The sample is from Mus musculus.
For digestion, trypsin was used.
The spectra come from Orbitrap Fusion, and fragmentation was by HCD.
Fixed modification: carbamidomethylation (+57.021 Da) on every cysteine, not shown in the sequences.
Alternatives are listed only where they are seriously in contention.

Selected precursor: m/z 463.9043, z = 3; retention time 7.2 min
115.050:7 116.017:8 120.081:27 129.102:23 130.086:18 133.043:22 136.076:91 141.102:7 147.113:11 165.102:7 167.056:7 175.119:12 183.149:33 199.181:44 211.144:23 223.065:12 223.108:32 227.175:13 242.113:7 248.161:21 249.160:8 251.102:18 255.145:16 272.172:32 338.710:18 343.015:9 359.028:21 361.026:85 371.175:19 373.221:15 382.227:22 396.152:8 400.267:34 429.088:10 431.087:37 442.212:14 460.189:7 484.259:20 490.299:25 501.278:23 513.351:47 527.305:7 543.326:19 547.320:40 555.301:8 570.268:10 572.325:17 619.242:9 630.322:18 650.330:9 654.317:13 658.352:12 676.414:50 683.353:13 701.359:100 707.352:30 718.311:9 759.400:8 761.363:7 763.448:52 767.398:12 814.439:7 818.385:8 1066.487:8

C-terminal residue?
K, that is, lysine.

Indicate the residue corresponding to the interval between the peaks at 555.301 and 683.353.
The separation is 128.052, consistent with glutamine (Q) at residue mass 128.059.

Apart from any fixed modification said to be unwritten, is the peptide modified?
Yes, namely a diglycine remnant of ubiquitin on K9.

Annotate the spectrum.
| m/z | ion |
|---|---|
| 129.102 | y1-H2O |
| 130.086 | y1-NH3 |
| 133.043 | immonium C(cam) |
| 147.113 | y1 |
| 183.149 | a2 |
| 211.144 | b2 |
| 248.161 | y2 |
| 484.259 | b4 |
| 490.299 | y3 |
| 527.305 | a5 |
| 547.320 | y4 |
| 555.301 | b5 |
| 683.353 | b6 |
| 707.352 | y5 |
| 818.385 | y6-NH3 |
| 1066.487 | y8 |

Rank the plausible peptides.
LPICAQCGK(+114.04)TK (0.99)